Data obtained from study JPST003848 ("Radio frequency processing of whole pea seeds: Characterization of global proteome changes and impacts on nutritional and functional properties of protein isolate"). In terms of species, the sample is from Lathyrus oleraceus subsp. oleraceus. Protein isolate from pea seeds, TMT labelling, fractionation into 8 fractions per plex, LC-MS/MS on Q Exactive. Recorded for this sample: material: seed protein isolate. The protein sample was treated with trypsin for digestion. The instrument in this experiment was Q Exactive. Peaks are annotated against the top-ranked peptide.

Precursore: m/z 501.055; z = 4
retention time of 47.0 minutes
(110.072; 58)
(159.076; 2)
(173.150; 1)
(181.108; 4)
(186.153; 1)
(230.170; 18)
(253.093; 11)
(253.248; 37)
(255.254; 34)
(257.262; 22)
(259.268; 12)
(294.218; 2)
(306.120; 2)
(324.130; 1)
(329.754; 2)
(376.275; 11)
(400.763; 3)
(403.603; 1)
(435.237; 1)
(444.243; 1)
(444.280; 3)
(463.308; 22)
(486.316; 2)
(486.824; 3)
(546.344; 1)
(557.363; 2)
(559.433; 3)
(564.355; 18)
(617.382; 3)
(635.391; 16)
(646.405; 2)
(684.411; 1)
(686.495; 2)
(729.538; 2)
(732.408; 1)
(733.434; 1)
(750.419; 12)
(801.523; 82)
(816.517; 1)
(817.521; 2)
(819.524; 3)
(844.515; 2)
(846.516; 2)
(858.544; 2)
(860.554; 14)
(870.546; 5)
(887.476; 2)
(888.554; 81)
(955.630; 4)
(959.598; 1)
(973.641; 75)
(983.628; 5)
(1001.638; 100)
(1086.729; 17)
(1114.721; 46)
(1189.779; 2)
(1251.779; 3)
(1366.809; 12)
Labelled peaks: {"y1 +K(+229.16)": 376.275, "y2 +S": 463.308, "y3 +T": 564.355, "y4 +A": 635.391, "y5 +D": 750.419, "y6 +H": 887.476, "y6^2": 444.243, "b1^2 +(+229.16)-K(+229.16)": 294.218, "b2 +V": 686.495, "b3 +D": 801.523, "b4 +S": 888.554, "b5 +L": 1001.638, "b6 +I": 1114.721, "b7 +H": 1251.779, "b8 +D": 1366.809, "y3-18": 546.344, "y4-18": 617.382, "y5-18": 732.408, "y6-18^2": 435.237, "b4-18": 870.546, "b5-18": 983.628, "a1": 559.433, "a4": 860.554, "a5": 973.641, "a6": 1086.729, "int. HD": 253.093, "int. HDA": 324.130, "immonium H": 110.072, "tag ion": 230.170}
Likeliest peptide: (+229.16)-K(+229.16)VDSLIHDATSK(+229.16) (confidence 0.99)
Formula: C80[13C]12H156N19[15N]3O26
Backbone bonds with an ion: 11 of 11